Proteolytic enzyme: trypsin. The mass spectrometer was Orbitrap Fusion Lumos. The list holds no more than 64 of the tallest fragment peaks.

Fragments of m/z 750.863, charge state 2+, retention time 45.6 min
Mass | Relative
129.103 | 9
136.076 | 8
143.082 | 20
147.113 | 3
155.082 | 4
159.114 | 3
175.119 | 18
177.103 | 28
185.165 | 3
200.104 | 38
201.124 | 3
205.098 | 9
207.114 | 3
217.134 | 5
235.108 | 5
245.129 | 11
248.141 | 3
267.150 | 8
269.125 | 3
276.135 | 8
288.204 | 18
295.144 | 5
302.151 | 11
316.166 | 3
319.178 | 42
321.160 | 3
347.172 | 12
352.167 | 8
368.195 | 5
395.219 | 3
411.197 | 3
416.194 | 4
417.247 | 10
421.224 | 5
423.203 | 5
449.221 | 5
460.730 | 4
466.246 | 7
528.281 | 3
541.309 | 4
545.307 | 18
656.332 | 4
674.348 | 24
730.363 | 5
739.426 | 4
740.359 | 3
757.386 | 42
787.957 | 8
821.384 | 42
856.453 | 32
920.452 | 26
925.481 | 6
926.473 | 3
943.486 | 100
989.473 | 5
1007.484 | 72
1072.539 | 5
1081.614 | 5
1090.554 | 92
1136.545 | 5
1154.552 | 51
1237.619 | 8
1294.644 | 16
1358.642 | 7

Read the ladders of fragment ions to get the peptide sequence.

With m/z 750.863 and charge 2+, the precursor has a neutral mass of 1499.711 Da.

y series from the C-terminal end, starting value H2O + H+ (19.018):
y1 175.119: +156.101 = R
y2 288.204: +113.085 = L/I
y3 417.247: +129.043 = E
y4 545.307: +128.060 = Q
y5 674.348: +129.041 = E
y6 821.384: +147.036 = M(+15.99)
y7 920.452: +99.068 = V
y8 1007.484: +87.032 = S
y9 1154.552: +147.068 = F
y11 1358.642: +204.090 = possibly F + G
Final y -> MH+: 142.08 = perhaps A + A

b series read N-terminus first; origin at a proton (1.007):
b2 143.082: +142.075 = perhaps A + A
b3 200.104: +57.022 = G
b4 347.172: +147.068 = F

Sequence with mass gaps: [gap 142.075]GFFSVM(+15.99)EQELR. L stands for leucine or isoleucine, which have the same mass.

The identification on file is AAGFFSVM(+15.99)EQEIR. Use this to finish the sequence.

- AA: calculated 142.074, observed 142.075
Its calculated mass is 1499.708 Da, and the precursor gives 1499.711.

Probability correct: 99%
Fragment annotation:
y8-CH4SO: 943.486
y9-CH4SO: 1090.554
y8: 1007.484
y9: 1154.552
a4: 319.178
y6-CH4SO: 757.386
y6: 821.384
b3: 200.104
y7-CH4SO: 856.453
internal GF-CO: 177.103
y7: 920.452
y5: 674.348
b2: 143.082
y1: 175.119
y2: 288.204
y4: 545.307
y11-CH4SO: 1294.644
b4: 347.172
y3: 417.247
internal GF: 205.098
internal FF-CO: 267.150
internal AGF: 276.135
internal GFF: 352.167
y10-CH4SO: 1237.619
y11: 1358.642
y8-H2O: 989.473
internal AGFF: 423.203
internal FS: 235.108
internal FF: 295.144
y9-H2O: 1136.545
y7^2: 460.730
y5-H2O: 656.332
internal FS-CO: 207.114
y6^2: 411.197
y4-NH3: 528.281